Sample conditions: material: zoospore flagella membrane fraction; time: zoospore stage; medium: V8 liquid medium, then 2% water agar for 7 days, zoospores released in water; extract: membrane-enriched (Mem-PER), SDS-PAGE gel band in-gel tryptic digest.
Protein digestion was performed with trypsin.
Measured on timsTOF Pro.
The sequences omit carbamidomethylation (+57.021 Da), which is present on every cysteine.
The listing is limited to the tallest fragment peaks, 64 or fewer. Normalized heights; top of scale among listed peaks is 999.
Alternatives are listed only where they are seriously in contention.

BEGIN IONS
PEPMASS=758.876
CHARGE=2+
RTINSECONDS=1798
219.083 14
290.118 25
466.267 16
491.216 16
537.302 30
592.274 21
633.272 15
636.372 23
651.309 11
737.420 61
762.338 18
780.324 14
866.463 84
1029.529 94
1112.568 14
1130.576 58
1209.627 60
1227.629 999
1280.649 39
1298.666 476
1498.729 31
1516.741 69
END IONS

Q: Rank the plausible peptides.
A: SMAPTYETVATAFK
Confidence in the match: 0.99
Next best: none close

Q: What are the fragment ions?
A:
- b2, 219.083
- b3, 290.118
- y4, 466.267
- int PTYE, 491.216
- y5, 537.302
- b6-H2O, 633.272
- y6, 636.372
- y7, 737.420
- b7, 780.324
- y8, 866.463
- y9, 1029.529
- y10-H2O, 1112.568
- y10, 1130.576
- y11-H2O, 1209.627
- y11, 1227.629
- y12-H2O, 1280.649
- y12, 1298.666
- p, 1516.741

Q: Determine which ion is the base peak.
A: It is y11 at m/z 1227.629: the last 11 residues (PTYETVATAFK), charge 1+.